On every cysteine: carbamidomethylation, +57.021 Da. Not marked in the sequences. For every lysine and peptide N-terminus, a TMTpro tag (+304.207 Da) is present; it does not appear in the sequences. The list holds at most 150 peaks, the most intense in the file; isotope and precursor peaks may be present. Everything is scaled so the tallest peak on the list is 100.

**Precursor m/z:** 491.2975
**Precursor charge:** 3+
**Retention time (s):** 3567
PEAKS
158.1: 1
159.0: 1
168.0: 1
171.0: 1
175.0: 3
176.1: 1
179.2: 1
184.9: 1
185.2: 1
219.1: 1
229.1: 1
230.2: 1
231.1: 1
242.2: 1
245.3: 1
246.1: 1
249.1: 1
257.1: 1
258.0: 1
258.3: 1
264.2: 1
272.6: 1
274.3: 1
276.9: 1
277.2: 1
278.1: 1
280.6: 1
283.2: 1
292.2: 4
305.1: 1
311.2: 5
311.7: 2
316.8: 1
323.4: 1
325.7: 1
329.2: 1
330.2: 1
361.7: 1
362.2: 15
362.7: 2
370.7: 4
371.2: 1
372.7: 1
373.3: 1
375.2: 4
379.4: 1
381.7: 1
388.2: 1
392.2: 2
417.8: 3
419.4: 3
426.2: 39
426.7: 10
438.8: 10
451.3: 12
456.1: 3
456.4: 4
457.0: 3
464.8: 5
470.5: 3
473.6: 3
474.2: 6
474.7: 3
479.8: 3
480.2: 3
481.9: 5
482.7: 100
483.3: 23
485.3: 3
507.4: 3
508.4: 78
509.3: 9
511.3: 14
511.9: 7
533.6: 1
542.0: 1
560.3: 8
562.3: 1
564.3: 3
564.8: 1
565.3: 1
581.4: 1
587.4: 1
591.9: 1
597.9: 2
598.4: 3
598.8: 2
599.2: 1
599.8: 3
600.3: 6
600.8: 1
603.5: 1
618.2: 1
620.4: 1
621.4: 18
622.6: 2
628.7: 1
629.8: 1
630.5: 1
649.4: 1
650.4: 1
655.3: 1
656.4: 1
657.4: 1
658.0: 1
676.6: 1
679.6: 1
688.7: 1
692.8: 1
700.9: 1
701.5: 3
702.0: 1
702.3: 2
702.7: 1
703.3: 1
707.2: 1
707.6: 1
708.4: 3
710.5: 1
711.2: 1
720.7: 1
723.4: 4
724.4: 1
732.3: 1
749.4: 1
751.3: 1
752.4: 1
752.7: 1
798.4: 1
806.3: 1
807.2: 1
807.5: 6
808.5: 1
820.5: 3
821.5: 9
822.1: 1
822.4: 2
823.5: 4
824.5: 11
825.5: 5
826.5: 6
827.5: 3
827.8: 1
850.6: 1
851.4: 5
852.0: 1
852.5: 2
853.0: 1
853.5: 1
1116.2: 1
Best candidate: SPAYQLGK (secure)
Modified residues: only the fixed ones
Monoisotopic mass: 1470.8692 Da
Precursor error: +1.0 ppm
Explained intensity: 54%
Bond coverage: 6 of 7
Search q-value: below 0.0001
Protein match: Ubiquinone biosynthesis monooxygenase UbiB (KY5_5313c, A0A291QF47)
Species: Streptomyces formicae
Observed mass: 1470.871 Da
Stretches of unproven order: P2-A3
Fragment ions: 311.2 (y3++); 362.2 (b4++); 375.2 (y4++); 392.2 (b1); 426.2 (b5++); 451.3 (y1); 482.7 (b6++); 508.4 (y2); 509.3 (y2 isotope); 511.3 (b7++); 560.3 (b3); 621.4 (y3); 622.6 (y3 isotope); 723.4 (b4); 724.4 (b4 isotope); 851.4 (b5)

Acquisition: The sample was obtained from Streptomyces formicae. The sample: material: whole-cell biomass; medium: SFM agar; time: 5 days growth. Enzyme: trypsin. The instrument in this experiment was Orbitrap Eclipse; ions were fragmented by CID. Expect fragment mass errors of up to 0.5 m/z.